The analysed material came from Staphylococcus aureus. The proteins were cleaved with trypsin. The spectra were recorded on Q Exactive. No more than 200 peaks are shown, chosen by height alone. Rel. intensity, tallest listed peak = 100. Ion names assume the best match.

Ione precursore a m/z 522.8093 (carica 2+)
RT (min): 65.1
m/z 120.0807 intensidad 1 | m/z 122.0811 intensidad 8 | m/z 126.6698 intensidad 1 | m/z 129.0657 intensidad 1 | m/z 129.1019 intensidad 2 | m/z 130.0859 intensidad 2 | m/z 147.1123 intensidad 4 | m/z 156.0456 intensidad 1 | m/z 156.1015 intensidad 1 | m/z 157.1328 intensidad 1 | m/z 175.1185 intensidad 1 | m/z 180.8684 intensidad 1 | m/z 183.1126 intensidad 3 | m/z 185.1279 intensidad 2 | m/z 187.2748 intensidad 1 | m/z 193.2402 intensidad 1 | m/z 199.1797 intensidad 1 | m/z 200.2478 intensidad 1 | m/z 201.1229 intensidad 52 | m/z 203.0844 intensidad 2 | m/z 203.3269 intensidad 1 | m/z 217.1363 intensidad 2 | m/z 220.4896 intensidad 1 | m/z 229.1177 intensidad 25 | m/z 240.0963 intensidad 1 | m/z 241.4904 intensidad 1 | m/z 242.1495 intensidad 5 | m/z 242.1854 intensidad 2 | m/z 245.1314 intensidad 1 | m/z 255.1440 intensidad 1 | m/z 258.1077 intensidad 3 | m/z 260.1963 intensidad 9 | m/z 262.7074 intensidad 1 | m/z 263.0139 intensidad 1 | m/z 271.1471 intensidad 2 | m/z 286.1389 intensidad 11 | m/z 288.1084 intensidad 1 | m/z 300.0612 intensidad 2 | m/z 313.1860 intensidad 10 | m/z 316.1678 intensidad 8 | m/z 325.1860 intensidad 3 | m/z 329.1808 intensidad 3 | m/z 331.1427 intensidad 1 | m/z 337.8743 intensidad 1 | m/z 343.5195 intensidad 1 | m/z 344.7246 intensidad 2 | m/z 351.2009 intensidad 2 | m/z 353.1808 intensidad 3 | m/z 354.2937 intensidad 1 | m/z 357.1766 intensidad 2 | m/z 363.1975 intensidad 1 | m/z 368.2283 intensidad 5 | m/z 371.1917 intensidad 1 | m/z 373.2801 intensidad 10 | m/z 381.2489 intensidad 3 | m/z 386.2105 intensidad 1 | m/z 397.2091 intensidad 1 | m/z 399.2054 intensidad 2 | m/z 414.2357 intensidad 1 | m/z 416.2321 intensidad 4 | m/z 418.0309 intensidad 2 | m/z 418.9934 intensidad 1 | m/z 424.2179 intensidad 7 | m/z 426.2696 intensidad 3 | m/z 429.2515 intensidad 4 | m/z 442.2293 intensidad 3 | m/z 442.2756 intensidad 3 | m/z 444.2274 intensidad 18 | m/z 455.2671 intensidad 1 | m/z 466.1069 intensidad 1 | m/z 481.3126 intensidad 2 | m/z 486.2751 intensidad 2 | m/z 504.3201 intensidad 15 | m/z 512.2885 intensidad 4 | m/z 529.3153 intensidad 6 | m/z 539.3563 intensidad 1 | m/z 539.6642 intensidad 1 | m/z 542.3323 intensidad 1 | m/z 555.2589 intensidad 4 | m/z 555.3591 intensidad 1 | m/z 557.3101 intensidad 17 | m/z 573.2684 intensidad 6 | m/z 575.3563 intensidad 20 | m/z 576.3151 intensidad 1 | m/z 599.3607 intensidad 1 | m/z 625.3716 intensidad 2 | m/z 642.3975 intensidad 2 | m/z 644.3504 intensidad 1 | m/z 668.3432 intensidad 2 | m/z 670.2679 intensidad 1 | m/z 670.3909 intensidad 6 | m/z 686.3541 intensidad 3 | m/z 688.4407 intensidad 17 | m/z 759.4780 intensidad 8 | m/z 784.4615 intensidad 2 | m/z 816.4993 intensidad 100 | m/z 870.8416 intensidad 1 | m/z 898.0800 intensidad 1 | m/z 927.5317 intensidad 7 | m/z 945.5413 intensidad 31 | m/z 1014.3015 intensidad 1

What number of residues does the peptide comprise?
It has 10 residues.

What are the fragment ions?
int. GA 129.0657
y1-H2O 129.1019
y1-NH3 130.0859
y1 147.1123
int. AL-CO 157.1328
int. AL 185.1279
a2 201.1229
int. AM 203.0844
int. MI-CO 217.1363
b2 229.1177
int. EGA-H2O 240.0963
int. GAL 242.1495
y2-H2O 242.1854
int. MI 245.1314
int. EGA 258.1077
y2 260.1963
b3 286.1389
int. GALA 313.1860
int. LAM 316.1678
a4 329.1808
y6^2 344.7246
b4 357.1766
int. EGAL 371.1917
y3 373.2801
int. LAMI 429.2515
y4 504.3201
y5 575.3563
y6 688.4407
y7 759.4780
y8 816.4993
y9-H2O 927.5317
y9 945.5413

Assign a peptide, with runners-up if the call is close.
1) VEGALAMILK - confident